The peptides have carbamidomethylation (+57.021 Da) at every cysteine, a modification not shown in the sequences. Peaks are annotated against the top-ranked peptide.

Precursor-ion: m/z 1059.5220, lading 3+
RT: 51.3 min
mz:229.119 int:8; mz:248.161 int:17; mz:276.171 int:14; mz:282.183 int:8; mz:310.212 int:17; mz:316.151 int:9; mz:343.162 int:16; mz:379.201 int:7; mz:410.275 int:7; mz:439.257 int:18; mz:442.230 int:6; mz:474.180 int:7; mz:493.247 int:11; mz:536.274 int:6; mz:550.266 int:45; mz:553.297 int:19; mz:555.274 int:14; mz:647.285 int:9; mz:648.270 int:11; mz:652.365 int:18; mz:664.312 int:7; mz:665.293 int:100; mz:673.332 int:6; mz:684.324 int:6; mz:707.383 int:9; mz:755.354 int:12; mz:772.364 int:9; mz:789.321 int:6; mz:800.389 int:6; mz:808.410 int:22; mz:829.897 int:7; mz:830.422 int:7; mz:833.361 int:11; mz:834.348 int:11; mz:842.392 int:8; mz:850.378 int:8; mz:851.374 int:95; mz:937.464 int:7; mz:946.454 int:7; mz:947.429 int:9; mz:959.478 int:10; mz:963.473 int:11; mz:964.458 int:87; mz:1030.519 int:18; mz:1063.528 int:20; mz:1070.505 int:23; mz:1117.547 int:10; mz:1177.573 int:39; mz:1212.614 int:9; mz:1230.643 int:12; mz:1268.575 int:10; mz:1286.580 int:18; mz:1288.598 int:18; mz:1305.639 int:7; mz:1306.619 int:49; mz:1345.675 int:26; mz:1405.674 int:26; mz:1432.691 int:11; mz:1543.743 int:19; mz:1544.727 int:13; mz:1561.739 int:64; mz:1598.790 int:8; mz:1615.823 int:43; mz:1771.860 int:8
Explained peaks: y2 +TK at 248.161; y3 +M at 379.201; y4 +N at 493.247; y5 +G at 550.266; y6 +N(+0.98) at 665.293; y7 +W at 851.374; y8 +L at 964.458; y9 +V at 1063.528; y10 +N at 1177.573; y11 +E at 1306.619; y12 +V at 1405.674; y14 +PL at 1615.823; y14^2 at 808.410; b2 +FK at 276.171; b9 at 959.478; b10 +A at 1030.519; b11 +S at 1117.547; b12 +L at 1230.643; b13 +D at 1345.675; b13^2 at 673.332; b14 +S at 1432.691; b15 +E at 1561.739; b16^2 +P at 829.897; b17 +L at 1771.860; y6-H2O at 647.285; y6-NH3 at 648.270; y7-H2O at 833.361; y7-NH3 at 834.348; y8-H2O at 946.454; y8-NH3 at 947.429; y11-H2O at 1288.598; y14-NH3 at 1598.790; b12-H2O at 1212.614; b15-H2O at 1543.743; b15-NH3 at 1544.727; b15-H2O^2 at 772.364; b24-NH3^2 at 1305.639; internal LD at 229.119; internal PLA at 282.183; internal PLV at 310.212; internal SLD at 316.151; internal VEN at 343.162; internal KPLA at 410.275; internal EPLV at 439.257; internal VENV at 442.230; internal PLVEN at 553.297; internal PLAGTD at 555.274; internal PLVENV at 652.365
ID: FKPLAGTDEASLDSEPLVENVLWN(+0.98)GNMTK 99%
Mods: deamidation on N24; Mass error: +1.8 ppm; Explained intensity: 87%; From protein: Coilin (COIL, Q8RWK8); Organism: Arabidopsis thaliana; Neutral mass: 3175.544 Da

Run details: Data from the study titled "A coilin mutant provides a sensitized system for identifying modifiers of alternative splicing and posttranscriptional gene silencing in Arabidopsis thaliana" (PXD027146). Taxon: Arabidopsis thaliana. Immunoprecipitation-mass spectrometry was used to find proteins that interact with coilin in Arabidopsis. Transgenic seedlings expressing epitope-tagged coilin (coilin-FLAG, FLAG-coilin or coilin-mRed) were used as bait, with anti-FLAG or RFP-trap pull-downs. Recorded for this sample: strain: Col-0; material: seedlings; time: 2 weeks old. The protease used was trypsin. The instrument in this experiment was Q Exactive; ions were fragmented by HCD.